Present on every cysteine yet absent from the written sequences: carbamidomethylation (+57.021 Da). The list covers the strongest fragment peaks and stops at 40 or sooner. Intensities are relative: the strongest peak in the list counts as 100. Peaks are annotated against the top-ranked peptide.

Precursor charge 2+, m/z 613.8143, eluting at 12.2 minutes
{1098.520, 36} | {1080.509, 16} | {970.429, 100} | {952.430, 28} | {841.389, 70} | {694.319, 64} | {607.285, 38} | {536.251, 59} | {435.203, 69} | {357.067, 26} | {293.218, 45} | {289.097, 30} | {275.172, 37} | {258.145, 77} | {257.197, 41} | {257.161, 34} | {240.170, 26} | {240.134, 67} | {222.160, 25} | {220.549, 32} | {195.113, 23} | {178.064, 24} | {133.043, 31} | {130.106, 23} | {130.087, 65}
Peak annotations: [(275.172, "y2"), (435.203, "y3"), (536.251, "y4"), (607.285, "y5"), (694.319, "y6"), (841.389, "y7"), (970.429, "y8"), (1098.520, "y9"), (257.197, "b2"), (1080.509, "b9"), (130.087, "y1-17"), (257.161, "y2-18"), (258.145, "y2-17"), (240.170, "b2-17"), (289.097, "internal CQ"), (133.043, "C(cam) immonium")]
Candidate sequences:
1. KKEFSATCQK (99%)
Mods: only the fixed ones | Molecular formula: C52H87N15O17S | Calculated monoisotopic mass: 1225.6125 Da | Precursor mass error: +1.3 ppm | Explained intensity: 73% | Cleavages seen: 9 of 9 | Residues the ladder does not order: none

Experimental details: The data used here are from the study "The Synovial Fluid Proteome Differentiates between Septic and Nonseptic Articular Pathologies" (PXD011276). Origin (species): Equus caballus. The sample: material: synovial fluid; health: osteoarthritis; extract: ProteoMiner low-abundance protein enrichment, on-bead tryptic digest. The digesting enzyme was trypsin. Source instrument: Q Exactive.